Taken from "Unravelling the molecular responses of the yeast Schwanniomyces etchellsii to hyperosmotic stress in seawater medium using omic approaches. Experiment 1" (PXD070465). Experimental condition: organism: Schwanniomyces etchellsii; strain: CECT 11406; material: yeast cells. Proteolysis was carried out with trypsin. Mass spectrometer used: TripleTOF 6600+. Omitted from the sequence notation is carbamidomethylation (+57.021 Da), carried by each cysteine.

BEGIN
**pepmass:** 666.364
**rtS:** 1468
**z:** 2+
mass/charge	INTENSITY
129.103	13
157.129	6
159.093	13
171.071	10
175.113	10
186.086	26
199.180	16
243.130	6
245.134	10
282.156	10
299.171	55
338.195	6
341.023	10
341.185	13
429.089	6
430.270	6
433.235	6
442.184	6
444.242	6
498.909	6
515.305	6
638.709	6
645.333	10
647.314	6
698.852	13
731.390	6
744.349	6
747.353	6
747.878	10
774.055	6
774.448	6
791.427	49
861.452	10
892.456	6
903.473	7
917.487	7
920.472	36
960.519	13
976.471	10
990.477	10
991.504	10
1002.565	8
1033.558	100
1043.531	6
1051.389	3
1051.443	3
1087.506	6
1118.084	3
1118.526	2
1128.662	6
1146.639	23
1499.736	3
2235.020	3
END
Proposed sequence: NAIIEPSFAEIK [probable, 90%]
PTMs: none
Molecular formula: C61H98N14O19
Theoretical neutral mass: 1330.7133 Da
Explained intensity: 46%
Backbone bonds with an ion: 4 of 11
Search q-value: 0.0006
Identified fragments:
y1-H2O: 129.103
b2: 186.086
b3: 299.171
y7: 791.427
y8: 920.472
y9: 1033.558
y10: 1146.639